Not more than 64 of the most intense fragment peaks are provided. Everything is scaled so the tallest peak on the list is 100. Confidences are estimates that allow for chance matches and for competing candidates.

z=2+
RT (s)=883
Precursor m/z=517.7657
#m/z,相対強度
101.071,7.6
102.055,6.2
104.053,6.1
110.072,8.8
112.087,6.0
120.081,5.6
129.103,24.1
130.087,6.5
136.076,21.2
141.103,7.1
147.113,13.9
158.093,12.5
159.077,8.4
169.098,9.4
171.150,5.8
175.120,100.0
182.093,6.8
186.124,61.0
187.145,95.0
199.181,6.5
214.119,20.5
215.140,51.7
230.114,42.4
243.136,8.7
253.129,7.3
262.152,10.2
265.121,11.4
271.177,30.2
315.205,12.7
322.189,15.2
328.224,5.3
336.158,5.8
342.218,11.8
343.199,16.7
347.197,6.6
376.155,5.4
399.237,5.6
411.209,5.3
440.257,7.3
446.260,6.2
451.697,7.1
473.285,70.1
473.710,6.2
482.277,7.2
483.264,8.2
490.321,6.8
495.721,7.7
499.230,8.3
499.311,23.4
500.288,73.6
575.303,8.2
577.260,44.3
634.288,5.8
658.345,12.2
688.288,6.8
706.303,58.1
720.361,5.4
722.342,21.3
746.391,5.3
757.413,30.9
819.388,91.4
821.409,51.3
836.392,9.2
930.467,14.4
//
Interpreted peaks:
102.055 → immonium E
104.053 → immonium M
129.103 → y1-18
130.087 → y1-17
147.113 → y1
186.124 → a2
214.119 → b2
347.197 → y3
411.209 → y7^2
446.260 → y4
575.303 → y5
658.345 → y6-64
722.342 → y6
757.413 → y7-64
821.409 → y7
Ranked matches: {"NVVM[Oxidation]EVAEK": "95%"}
Molecular formula: C43H75N11O16S
Precursor mass error: +5.3 ppm
Cleavages seen: 6 of 8
Protein's organism: Methanococcus maripaludis
Observed mass: 1033.517 Da
Residues whose order the peaks leave open: N1-V2, A7-E8

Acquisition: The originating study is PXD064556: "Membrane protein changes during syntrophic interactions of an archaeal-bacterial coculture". Species listed for the study: Nitratidesulfovibrio vulgaris str. Hildenborough and Methanococcus maripaludis S2. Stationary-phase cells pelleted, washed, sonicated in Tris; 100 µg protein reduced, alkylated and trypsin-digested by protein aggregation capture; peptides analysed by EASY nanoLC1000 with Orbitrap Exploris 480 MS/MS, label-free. Digestion protease: trypsin. Instrument and fragmentation method: Orbitrap Exploris 480, HCD.